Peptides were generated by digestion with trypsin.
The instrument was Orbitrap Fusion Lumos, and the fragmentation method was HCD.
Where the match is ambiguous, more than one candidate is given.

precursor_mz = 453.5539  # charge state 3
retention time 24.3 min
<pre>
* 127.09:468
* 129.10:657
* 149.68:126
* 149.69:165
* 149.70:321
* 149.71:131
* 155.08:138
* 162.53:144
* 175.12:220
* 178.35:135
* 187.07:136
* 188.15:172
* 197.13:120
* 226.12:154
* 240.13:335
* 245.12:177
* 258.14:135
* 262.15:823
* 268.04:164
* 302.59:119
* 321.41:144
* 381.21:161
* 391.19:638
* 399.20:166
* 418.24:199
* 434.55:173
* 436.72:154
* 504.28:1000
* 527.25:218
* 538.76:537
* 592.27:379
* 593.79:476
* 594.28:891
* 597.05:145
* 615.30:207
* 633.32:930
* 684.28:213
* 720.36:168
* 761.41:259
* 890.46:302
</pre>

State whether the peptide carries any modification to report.
Negative.

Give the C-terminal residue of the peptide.
That is arginine (R).

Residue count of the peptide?
12 residues long.

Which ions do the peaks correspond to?
mz,ion
175.12,y1 +R
262.15,y2 +S
391.19,y3 +E
504.28,y4 +I
633.32,y5 +E
761.41,y6 +K
381.21,y6²⁺
890.46,y7 +E
538.76,y9²⁺ +GE
434.55,y11³⁺ +PQ
155.08,b2 +GP
245.12,y2-NH3
615.30,y5-H2O
436.72,y7-H2O²⁺
593.79,y10-H2O²⁺
594.28,y10-NH3²⁺
127.09,a2
187.07,internal-GE
226.12,internal-PQ
240.13,internal-EK-H2O
258.14,internal-EK

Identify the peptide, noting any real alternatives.
GPQGEEKEIESR
Probability: 99%